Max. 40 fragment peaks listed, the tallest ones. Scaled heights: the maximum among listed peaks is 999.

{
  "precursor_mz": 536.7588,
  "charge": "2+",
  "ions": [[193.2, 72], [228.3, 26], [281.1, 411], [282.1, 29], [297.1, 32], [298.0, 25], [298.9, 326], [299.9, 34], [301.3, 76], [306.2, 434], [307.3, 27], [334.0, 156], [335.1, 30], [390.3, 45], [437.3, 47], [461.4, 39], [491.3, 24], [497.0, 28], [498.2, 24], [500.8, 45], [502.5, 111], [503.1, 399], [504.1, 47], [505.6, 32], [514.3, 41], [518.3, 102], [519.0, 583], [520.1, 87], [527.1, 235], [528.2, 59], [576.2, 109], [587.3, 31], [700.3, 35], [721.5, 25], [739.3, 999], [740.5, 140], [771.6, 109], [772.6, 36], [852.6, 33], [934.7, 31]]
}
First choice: [Carbamidomethyl]-YLYDASGAR, probability 80%
Measured neutral mass: 1071.503 Da
Fragment assignments: a1 (193.2), a2 (306.2), b2 (334.0), y4 (390.3), y6 (576.2), y7 (739.3), y7 iso1 (740.5), y8 (852.6)

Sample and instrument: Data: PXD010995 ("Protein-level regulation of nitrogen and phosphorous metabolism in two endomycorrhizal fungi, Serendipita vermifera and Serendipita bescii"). Biological source: Serendipita vermifera MAFF 305830. Sample details: method: 2D LC-MS/MS, LTQ Orbitrap. The digestion used trypsin. Fragment tolerance: 0.5 m/z.